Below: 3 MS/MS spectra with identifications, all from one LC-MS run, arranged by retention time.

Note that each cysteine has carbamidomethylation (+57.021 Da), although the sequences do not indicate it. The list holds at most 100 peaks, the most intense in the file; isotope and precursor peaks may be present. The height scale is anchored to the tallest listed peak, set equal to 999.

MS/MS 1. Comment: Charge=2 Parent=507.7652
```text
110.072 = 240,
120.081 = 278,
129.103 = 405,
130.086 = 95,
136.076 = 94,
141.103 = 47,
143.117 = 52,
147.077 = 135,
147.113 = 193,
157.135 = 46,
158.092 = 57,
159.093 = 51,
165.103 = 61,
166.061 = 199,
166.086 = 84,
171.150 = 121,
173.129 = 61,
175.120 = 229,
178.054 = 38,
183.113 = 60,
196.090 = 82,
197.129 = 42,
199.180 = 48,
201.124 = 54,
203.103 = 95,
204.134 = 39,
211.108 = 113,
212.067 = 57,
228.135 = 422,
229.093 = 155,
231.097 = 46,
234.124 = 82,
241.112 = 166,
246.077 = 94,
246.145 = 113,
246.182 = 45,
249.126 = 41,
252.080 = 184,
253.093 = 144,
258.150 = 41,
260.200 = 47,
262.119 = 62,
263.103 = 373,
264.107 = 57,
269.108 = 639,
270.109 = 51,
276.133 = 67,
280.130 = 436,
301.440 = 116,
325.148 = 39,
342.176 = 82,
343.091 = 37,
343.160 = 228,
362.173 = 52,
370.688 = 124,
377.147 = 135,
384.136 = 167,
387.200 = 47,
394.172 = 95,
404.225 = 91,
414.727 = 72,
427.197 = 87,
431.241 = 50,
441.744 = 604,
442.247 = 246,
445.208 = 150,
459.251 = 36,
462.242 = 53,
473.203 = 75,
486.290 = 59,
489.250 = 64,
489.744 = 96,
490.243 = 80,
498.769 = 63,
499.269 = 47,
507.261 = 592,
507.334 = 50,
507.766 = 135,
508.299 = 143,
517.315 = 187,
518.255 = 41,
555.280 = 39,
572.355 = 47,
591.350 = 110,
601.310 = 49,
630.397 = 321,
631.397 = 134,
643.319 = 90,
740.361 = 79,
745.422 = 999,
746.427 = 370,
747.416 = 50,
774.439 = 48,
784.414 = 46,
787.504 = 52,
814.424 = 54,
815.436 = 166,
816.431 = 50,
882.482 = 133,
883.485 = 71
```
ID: MHDILTQR at M+1
ID confidence: confident, 99%
Share of listed intensity explained: 35%
Source protein: poly(ADP-ribose) glycohydrolase (pargl, A0A0R4ITH7)
Location: 560-567
Peaks accounted for:
y6: 745.42
b2: 269.11
y7^2: 441.74
y6+i: 746.43
y5: 630.40
y7^2+i: 442.25
immonium H: 110.07
y1: 175.12
y4: 517.32
b3: 384.14
a2: 241.11
y5+i: 631.40
y7: 882.48
y3: 404.23
y7+i: 883.49
y1-17: 158.09
b2+i: 270.11
y3-17: 387.20

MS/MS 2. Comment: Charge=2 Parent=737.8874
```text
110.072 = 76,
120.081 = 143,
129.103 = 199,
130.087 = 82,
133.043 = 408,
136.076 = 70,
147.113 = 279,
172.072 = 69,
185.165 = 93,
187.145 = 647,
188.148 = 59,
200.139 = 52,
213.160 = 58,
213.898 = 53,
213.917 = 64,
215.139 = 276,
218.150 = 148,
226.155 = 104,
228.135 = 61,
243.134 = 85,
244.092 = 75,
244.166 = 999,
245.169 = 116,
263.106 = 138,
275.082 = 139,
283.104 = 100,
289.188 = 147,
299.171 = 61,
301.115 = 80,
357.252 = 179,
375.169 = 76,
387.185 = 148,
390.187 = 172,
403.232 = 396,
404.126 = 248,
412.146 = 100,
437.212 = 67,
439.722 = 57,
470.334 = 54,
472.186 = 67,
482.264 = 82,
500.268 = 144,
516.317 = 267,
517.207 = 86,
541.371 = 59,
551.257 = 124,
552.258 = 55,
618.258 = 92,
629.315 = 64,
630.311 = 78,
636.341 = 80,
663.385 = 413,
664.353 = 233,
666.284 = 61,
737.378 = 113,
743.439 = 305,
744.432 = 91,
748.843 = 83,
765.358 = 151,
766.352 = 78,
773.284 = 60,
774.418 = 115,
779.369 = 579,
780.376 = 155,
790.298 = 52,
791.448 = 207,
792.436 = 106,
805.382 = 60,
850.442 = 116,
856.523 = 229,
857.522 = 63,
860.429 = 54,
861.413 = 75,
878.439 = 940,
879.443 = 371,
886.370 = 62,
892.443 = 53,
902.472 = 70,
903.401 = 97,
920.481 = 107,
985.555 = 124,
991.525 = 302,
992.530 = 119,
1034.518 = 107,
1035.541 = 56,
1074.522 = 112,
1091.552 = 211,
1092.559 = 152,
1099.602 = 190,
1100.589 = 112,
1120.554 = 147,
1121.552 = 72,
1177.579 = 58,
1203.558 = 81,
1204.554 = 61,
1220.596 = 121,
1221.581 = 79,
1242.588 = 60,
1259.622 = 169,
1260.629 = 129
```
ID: TLCNEISDAIIPK at M+1
ID confidence: confident, 99%
Share of listed intensity explained: 36%
Source protein: Collagen alpha-6(VI) chain isoform X1 (LOC100535278, A0AC58H351)
Location: 797-809
Peaks accounted for:
y2: 244.17
a2: 187.15
immonium C(cam): 133.04
y7: 743.44
y1: 147.11
b2: 215.14
int CNE: 404.13
y8: 856.52
y1-18: 129.10
y10: 1099.60
y3: 357.25
y11: 1259.62
y11+i: 1260.63
y9: 985.56
y2+i: 245.17
y2-18: 226.16
b5: 618.26
int LCNE: 517.21
y1-17: 130.09
y11^2: 630.31
b3: 375.17
b4-17: 472.19
y8+i: 857.52
y11-17: 1242.59
a2+i: 188.15
y5: 541.37
y4: 470.33

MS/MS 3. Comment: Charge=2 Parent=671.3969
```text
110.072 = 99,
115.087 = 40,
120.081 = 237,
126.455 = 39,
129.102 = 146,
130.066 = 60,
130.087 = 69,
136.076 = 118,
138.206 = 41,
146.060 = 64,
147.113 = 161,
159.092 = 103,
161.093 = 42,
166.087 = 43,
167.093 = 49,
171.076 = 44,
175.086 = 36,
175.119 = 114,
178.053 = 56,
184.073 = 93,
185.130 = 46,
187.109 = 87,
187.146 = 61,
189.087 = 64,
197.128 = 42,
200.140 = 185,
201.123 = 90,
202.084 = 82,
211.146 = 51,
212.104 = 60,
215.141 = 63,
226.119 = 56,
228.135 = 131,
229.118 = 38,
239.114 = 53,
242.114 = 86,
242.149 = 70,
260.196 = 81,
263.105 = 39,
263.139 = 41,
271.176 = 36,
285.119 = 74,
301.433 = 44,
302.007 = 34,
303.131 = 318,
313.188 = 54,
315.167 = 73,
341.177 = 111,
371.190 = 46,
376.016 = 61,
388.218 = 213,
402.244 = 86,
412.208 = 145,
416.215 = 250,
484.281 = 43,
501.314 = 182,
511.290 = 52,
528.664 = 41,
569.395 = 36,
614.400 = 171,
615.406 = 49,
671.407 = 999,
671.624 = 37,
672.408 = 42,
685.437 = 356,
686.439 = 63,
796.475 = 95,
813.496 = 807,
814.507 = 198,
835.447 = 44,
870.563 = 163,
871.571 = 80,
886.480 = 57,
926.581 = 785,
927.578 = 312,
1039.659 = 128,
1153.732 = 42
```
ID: TSNIIQAIVNLR
ID confidence: confident, 99%
Share of listed intensity explained: 55%
Peaks accounted for:
y7: 813.50
y8: 926.58
y6: 685.44
b3: 303.13
y8+i: 927.58
b4: 416.22
a4: 388.22
y7+i: 814.51
int NI-28: 200.14
y4: 501.31
y5: 614.40
int NI: 228.14
y9: 1039.66
y1: 175.12
y7-17: 796.48
int SN-18: 184.07
y3: 402.24
int SN: 202.08
b3-18: 285.12
int SNI: 315.17
int IQ: 242.15
b2: 189.09
y6+i: 686.44
int IQA: 313.19
b5-18: 511.29
y5+i: 615.41
int AI: 185.13
b2-18: 171.08
a2: 161.09
y2-17: 271.18

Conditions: Sample source (organism): Danio rerio. Sample conditions: material: gastrointestinal tract. The peptides result from digestion with trypsin. Recorded with HCD fragmentation (instrument: Q Exactive HF).